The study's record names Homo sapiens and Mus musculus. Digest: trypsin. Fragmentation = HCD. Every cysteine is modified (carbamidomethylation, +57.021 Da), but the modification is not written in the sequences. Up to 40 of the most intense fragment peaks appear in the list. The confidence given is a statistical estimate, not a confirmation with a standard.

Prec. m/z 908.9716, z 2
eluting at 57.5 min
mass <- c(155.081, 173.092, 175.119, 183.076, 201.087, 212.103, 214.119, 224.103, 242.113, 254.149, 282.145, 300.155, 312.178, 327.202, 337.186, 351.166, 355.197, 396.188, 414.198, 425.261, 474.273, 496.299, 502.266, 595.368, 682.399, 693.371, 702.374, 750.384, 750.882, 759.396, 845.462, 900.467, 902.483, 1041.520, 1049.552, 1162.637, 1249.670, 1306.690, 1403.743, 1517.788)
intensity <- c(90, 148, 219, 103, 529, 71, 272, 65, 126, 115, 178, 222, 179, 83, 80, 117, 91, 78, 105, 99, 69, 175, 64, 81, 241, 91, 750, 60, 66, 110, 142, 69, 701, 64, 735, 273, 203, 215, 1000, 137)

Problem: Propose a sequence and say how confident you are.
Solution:
1. EAVNPGSLFGYSVALHR - firm, 99%

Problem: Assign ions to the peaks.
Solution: 1403.743 y(13); 702.374 y(13)^2; 1049.552 y(9); 902.483 y(8); 201.087 b(2); 1162.637 y(10); 214.119 int. VN; 682.399 y(6); 300.155 b(3); 175.119 y(1); 1306.690 y(12); 1249.670 y(11); 312.178 y(2); 282.145 b(3)-H2O; 496.299 y(4); 173.092 a(2); 845.462 y(7); 1517.788 y(14); 242.113 int. PGS; 759.396 y(14)^2; 414.198 b(4); 183.076 b(2)-H2O; 425.261 y(3); 693.371 y(13)-H2O^2; 355.197 int. PGSL; 155.081 int. PG; 595.368 y(5); 396.188 b(4)-H2O; 212.103 int. NP; 750.882 y(14)-NH3^2; 224.103 int. PGS-H2O; 502.266 int. PGSLF; 750.384 b(8)-H2O

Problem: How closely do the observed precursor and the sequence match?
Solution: Error +1.0 ppm vs. calculated m/z 908.9707.

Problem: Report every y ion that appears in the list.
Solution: y1, y2, y3, y4, y5, y6, y7, y8, y9, y10, y11, y12, y13 and y14.